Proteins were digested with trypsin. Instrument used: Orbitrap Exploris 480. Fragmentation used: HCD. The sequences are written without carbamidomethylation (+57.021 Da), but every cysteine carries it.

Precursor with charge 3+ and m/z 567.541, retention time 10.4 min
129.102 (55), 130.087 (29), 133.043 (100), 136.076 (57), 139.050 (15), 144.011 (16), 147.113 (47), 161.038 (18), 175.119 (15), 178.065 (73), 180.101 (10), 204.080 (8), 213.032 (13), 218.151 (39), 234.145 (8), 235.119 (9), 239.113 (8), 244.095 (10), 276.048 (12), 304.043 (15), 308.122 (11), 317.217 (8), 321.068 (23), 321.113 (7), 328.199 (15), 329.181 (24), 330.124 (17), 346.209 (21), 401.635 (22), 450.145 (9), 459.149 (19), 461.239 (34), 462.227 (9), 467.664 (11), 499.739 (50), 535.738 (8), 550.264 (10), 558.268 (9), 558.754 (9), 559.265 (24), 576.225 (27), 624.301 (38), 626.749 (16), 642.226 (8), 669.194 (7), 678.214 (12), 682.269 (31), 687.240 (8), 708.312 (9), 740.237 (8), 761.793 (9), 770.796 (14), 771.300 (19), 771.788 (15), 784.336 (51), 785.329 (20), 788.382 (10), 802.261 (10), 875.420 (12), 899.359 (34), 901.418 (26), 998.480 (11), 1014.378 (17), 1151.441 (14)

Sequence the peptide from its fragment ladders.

Precursor m/z = 567.541, charge = 3+, neutral mass = 1699.601 Da.

y ladder, read from the C-terminal end, beginning with water plus a proton (19.018):
y1 147.113: +128.095 = K
y2 218.151: +71.038 = A
y3 346.209: +128.058 = Q
y4 461.239: +115.030 = D
y5 624.301: +163.062 = Y
y6 784.336: +160.035 = C(+57.02)
y7 899.359: +115.023 = maybe D
y8 1014.378: +115.019 = D
y9 1151.441: +137.063 = H
Difference between MH+ and the last y ion: 549.17 = a gap that this step does not resolve

The b ions, taken from the N-terminus, build up from a proton (1.007):
b2 321.068: +320.061 = maybe C(+57.02) + C(+57.02)
b ion 687.240: +366.172 = a gap that this step does not resolve
b ion 802.261: +115.021 = D

Between the cleavages of b 321.068 and y 1151.441, by the precursor mass: 229.11 = a gap that may be Q + T (this step gives no order)

These singly charged ions give only part of the sequence: <gap 320.061><gap 229.11>HD<gap 115.023>CYDQAK.

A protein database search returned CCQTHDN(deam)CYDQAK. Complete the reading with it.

C(cam)C(cam) weighs 320.061, for the gap of 320.061.
QT weighs 229.106, for the gap of 229.11.
N(deam) weighs 115.027, for the gap of 115.023.
Its calculated mass is 1699.602 Da, and the precursor gives 1699.601.

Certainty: very high
Peaks accounted for:
129.102  y1-H2O+
130.087  y1-NH3+
133.043  a1+
136.076  immonium Y
147.113  y1+
218.151  y2+
239.113  internal-TH
244.095  internal-DQ
321.068  b2+
328.199  y3-H2O+
329.181  y3-NH3+
346.209  y3+
401.635  b6++
450.145  b7-H2O++
459.149  b7++
461.239  y4+
576.225  y9++
624.301  y5+
626.749  y10++
669.194  b10-H2O++
678.214  b10++
682.269  y11-NH3++
687.240  b5+
761.793  y12-H2O++
770.796  y12++
771.300  y12++ M+1
784.336  y6+
802.261  b6+
899.359  y7+
1014.378  y8+
1151.441  y9+